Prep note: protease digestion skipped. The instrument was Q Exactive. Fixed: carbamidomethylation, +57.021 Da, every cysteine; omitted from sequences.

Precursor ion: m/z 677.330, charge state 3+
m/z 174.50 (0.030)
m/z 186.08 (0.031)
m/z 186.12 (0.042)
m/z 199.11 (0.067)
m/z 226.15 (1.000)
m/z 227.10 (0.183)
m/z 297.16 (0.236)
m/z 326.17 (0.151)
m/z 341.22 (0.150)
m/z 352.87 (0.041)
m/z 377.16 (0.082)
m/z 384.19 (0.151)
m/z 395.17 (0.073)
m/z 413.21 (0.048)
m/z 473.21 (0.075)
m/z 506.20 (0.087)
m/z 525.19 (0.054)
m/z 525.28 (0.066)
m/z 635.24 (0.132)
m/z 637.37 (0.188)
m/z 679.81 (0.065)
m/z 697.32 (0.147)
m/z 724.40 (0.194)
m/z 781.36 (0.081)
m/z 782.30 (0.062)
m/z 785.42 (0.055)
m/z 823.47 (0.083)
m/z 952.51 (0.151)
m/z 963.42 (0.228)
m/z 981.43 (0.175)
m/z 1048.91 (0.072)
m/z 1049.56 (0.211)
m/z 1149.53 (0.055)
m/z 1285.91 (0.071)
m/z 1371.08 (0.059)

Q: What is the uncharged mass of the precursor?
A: 2028.968 Da; that is (m/z − 1.00728) times 3.

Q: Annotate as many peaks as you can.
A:
ion	m/z
internal-PE-CO	199.11
y2-H2O	226.15
internal-PE	227.10
internal-PAQ	297.16
internal-PEV	326.17
y3	341.22
b3-H2O	377.16
internal-SPAQ	384.19
b3	395.17
internal-PEVS	413.21
b4-H2O	506.20
internal-HEEE	525.19
y10++	525.28
b5-H2O	635.24
y6	637.37
b12++	697.32
y7	724.40
b14++	781.36
b6	782.30
y8	823.47
y9	952.51
b8-H2O	963.42
b8	981.43
y10	1049.56

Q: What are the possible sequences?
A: EQHEEEKAPEVSPAQPKP (confidence 90%)